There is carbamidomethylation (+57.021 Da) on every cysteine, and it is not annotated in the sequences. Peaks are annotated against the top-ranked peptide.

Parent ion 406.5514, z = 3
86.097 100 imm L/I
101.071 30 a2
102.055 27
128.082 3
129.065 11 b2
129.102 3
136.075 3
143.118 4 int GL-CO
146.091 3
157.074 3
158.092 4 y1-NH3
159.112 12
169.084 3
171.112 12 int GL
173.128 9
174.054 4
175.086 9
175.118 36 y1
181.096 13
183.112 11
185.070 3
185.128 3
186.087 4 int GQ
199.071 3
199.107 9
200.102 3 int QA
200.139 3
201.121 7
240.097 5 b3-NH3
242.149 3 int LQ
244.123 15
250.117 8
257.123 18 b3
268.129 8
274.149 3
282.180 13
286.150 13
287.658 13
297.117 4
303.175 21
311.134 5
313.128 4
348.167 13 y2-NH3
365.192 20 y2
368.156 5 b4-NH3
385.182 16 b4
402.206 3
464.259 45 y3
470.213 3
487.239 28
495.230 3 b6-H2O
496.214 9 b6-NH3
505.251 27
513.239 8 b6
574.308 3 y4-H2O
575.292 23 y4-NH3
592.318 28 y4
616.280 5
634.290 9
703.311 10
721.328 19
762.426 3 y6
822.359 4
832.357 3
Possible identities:
* AGQQAGLQVW[+3.9949]R: 0.90
Calculated mass: 1216.6313 Da
Error: +0.9 ppm
Share of listed intensity explained: 54%
Cleavages seen: 9 of 10
From protein: Scinderin (Scin, Q60604)
Measured neutral mass: 1216.632 Da
Order not shown by the fragments: A1-G2

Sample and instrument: The sample under study is from Mus musculus. Sample conditions: strain: Pkd1 flox/flox; Pax8rtTA; TetOCre; material: primary kidney cell culture; extract: anti-Anks3 immunoprecipitate, 75 kDa gel band. Digested with trypsin. The mass spectrometer used for acquisition was Q Exactive Plus.